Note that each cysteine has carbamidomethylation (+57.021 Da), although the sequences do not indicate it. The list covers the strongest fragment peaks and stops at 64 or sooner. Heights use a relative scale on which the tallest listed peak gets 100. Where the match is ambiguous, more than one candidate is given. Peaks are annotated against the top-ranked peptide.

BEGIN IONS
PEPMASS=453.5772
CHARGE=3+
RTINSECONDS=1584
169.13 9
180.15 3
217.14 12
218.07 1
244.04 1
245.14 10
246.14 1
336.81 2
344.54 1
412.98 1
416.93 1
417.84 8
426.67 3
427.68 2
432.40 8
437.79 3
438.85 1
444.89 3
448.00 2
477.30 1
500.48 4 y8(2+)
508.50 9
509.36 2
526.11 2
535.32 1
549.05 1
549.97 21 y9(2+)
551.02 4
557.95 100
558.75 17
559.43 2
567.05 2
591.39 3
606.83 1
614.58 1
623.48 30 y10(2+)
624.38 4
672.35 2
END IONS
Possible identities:
1. IM(ox)VTLLHEMQK | 98%
Modifications: oxidation on M2 | Monoisotopic mass: 1357.7098 Da | Bond coverage: 3 of 10 | Source protein: Acetyl-CoA acetyltransferase (B2M23_01195, A0AAC9QRC8) | Position in protein: 358-368

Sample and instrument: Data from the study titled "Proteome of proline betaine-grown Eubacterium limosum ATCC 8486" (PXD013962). Species sampled: Eubacterium limosum. The sample: strain: ATCC 8486; material: cells; medium: defined medium with 50 mM proline betaine; treatment: growth substrate proline betaine. The sample was digested using trypsin. Instrument of acquisition: Orbitrap Fusion. Fragment masses are of low resolution, good to about 0.5 m/z.